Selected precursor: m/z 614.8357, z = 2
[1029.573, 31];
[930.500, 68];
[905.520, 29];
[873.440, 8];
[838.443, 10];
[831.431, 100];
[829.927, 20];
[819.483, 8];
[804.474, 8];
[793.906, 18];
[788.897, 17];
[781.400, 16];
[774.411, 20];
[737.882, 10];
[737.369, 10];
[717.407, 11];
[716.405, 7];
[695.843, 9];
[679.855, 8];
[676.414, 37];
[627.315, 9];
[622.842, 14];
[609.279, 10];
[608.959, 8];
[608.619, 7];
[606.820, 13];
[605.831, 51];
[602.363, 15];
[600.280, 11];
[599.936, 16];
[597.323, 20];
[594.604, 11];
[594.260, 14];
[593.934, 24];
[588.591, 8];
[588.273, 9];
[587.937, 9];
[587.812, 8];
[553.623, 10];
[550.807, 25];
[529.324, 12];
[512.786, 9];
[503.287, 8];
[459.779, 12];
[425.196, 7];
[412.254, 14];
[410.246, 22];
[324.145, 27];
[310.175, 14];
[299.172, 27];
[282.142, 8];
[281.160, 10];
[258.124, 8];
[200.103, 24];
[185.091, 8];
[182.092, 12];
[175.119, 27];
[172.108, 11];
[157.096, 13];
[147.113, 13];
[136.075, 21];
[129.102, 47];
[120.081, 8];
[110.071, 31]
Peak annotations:
y9 831.431
y10 930.500
parent-H2O^2 605.831
y11 1029.573
y1 175.119
b3 299.172
y12^2 550.807
b2 200.103
y8 774.411
y6 602.363
b2-H2O 182.092
a2 172.108
b3-H2O 281.160
b7 627.315
y5 503.287
b3-NH3 282.142
Top candidate: QAVVGGDVSGIAR
Conf.: almost certain
Competing matches: none found
Modifications: none
Molecular formula: C51H89N17O18
Calculated monoisotopic mass: 1227.6571 Da
Error: -0.2 ppm
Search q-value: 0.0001
Species: Akkermansia muciniphila
Neutral mass: 1227.657 Da
Order not fixed by the main ion series: G6-D7, S9-A12
Further peaks fit a co-eluting peptide: WHTQPPPLPR (2+), giving b2 324.145, b3 425.196, y6 676.414, y7 804.474, y8 905.520

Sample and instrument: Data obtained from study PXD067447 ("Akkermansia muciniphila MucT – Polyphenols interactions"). Sample species: Akkermansia muciniphila ATCC BAA-835. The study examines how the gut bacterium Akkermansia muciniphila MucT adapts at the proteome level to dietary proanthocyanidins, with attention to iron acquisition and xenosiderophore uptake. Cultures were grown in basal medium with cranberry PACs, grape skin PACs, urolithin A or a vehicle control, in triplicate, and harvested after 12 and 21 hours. Conditions of this sample: strain: MucT (ATCC BAA-835); material: cells; medium: basal medium; treatment: vehicle control; time: 21 h. The sample was digested using trypsin. MS instrument: Orbitrap Exploris 480 | fragmentation: HCD.